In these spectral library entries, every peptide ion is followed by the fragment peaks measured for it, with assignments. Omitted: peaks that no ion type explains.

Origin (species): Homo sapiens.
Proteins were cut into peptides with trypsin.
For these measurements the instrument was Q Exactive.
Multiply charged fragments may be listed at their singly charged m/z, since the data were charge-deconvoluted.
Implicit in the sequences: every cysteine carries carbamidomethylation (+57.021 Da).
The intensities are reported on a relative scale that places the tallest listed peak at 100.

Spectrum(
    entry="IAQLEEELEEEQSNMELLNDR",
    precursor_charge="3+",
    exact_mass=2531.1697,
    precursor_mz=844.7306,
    Mz=[101.071, 102.055, 185.128, 259.093, 313.187, 404.188, 517.274, 630.357, 759.397, 813.383, 890.432, 926.486, 1055.533, 1091.503],
    abundance=[37, 30, 14, 28, 62, 100, 90, 98, 54, 31, 39, 17, 25, 72],
    label=["imm. Q", "imm. E", "b(2)", "internal EE", "b(3)", "y(3)", "y(4)", "y(5)", "y(6)", "b(7)", "y(7)", "b(8)", "b(9)", "y(9)"]
)
ID confidence: secure

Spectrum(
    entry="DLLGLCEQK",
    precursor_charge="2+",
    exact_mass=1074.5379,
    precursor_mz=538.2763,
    Mz=[129.102, 147.113, 201.123, 229.118, 258.146, 275.171, 290.080, 342.202, 399.224, 424.220, 564.245, 677.329, 734.349, 847.435],
    abundance=[21, 7, 89, 51, 4, 4, 4, 3, 4, 11, 18, 5, 100, 44],
    label=["y(1)-H2O", "y(1)", "a(2)", "b(2)", "y(2)-NH3", "y(2)", "internal CE", "b(3)", "b(4)", "y(7)(2+)", "y(4)", "y(5)", "y(6)", "y(7)"]
)
ID confidence: secure